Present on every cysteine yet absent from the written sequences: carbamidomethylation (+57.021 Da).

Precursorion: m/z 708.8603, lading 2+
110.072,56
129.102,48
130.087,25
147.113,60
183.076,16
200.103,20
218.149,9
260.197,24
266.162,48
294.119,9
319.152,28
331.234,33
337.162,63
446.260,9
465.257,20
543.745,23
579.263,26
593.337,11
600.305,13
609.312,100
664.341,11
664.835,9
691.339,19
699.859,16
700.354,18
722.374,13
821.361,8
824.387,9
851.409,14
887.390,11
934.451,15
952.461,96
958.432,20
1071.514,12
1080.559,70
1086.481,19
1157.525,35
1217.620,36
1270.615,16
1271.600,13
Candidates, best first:
* AQHKTEEFDAIK [0.99]
PTMs: none | Formula: C62H97N17O21 | Calculated mass: 1415.7045 Da | Mass error: +1.1 ppm | Share of listed intensity explained: 91% | Bond coverage: 10 of 11 | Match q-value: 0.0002 | Order not shown by the fragments: A1-Q2
Ions assigned: 110.072 Imm-H; 129.102 y1-H2O; 130.087 y1-NH3; 147.113 y1; 183.076 b2-NH3; 200.103 b2; 260.197 y2; 266.162 HK internal; 319.152 b3-H2O; 331.234 y3; 337.162 b3; 446.260 y4; 465.257 b4; 543.745 b9++; 579.263 b10++; 593.337 y5; 600.305 y10-H2O++; 609.312 y10++; 664.341 y11-H2O++; 664.835 y11-NH3++; 699.859 parent-H2O++; 700.354 parent-NH3++; 722.374 y6; 824.387 b7; 851.409 y7; 934.451 y8-H2O; 952.461 y8; 1080.559 y9; 1086.481 b9; 1157.525 b10; 1217.620 y10; 1270.615 b11

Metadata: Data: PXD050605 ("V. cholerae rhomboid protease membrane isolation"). Material from Vibrio cholerae O1 biovar El Tor str. N16961 was analysed. The sample: strain: N16961; material: membrane fraction; fraction: gel band 10. Digestion enzyme: trypsin. Which instrument? Orbitrap Fusion Lumos.